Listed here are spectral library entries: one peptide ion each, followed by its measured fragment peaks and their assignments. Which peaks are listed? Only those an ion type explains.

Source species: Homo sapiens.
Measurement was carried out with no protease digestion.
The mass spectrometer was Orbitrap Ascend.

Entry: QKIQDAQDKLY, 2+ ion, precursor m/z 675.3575
136.076 ... 53 <immonium Y>
182.081 ... 75 <y1>
239.151 ... 274 <b2-18>
240.135 ... 301 <b2-17>
244.130 ... 100 <internal DK>
257.161 ... 42 <b2>
295.166 ... 142 <y2>
315.130 ... 34 <internal QDA>
353.219 ... 115 <b3-17>
357.213 ... 40 <internal DKL>
370.245 ... 118 <b3>
423.261 ... 121 <y3>
430.158 ... 34 <internal DAQD>
481.277 ... 59 <b4-17>
528.278 ... 49 <b9(2+)>
538.291 ... 93 <y4>
595.320 ... 68 <b5-18>
596.302 ... 97 <b5-17>
611.328 ... 52 <y10(2+)>
649.321 ... 51 <y5-17>
737.383 ... 126 <y6>
794.418 ... 72 <b7-18>
795.405 ... 98 <b7-17>
812.427 ... 32 <b7>
852.413 ... 165 <y7>
909.444 ... 134 <b8-18>
910.431 ... 186 <b8-17>
927.453 ... 152 <b8>
962.450 ... 36 <y8-18>
963.445 ... 87 <y8-17>
980.471 ... 194 <y8>
1037.538 ... 340 <b9-18>
1038.525 ... 204 <b9-17>
1055.549 ... 83 <b9>
1093.554 ... 481 <y9>
1140.639 ... 113 <a10>
1150.622 ... 887 <b10-18>
1151.605 ... 323 <b10-17>
1168.634 ... 327 <b10>
1349.714 ... 999 <p>
Estimated probability: 99%

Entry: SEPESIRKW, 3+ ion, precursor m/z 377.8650
159.092 ... 139 <immonium W>
189.087 ... 539 <a2>
199.108 ... 315 <internal EP-28>
217.082 ... 159 <b2>
227.103 ... 147 <internal EP>
285.203 ... 24 <internal RK>
314.133 ... 22 <b3>
333.193 ... 29 <y2>
345.208 ... 36 <y5(2+)>
357.225 ... 29 <internal SIR>
398.287 ... 28 <internal IRK>
472.267 ... 24 <y3-17>
485.320 ... 87 <internal SIRK>
486.266 ... 24 <internal ESIR>
489.293 ... 61 <y3>
602.376 ... 83 <y4>
672.382 ... 25 <y5-17>
689.410 ... 917 <y5>
711.417 ... 41 <internal PESIRK>
800.440 ... 196 <y6-18>
818.453 ... 968 <y6>
897.494 ... 85 <y7-18>
915.505 ... 999 <y7>
1026.533 ... 52 <y8-18>
Estimated probability: 99%

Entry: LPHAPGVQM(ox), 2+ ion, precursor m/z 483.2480
110.071 ... 80 <immonium H>
155.082 ... 55 <internal PG>
166.053 ... 823 <y1>
181.108 ... 70 <internal HA-28>
209.104 ... 304 <internal HA>
226.118 ... 48 <internal APG>
235.119 ... 283 <internal PH>
254.150 ... 60 <internal PGV>
276.102 ... 364 <y2-18>
277.086 ... 690 <y2-17>
294.112 ... 163 <y2>
306.157 ... 136 <internal PHA>
330.193 ... 95 <b3-18>
348.203 ... 146 <b3>
363.177 ... 61 <internal HAPG>
382.209 ... 183 <internal PGVQ>
391.245 ... 72 <a4>
401.228 ... 44 <b4-18>
419.240 ... 491 <b4>
451.248 ... 42 <p-64(2+)>
530.227 ... 50 <y5-17>
547.255 ... 210 <y5>
559.298 ... 220 <internal PHAPGV>
573.316 ... 146 <b6>
644.386 ... 352 <a7>
672.383 ... 999 <b7>
772.446 ... 223 <a8>
800.442 ... 869 <b8>
852.406 ... 65 <y8>
Estimated probability: 99%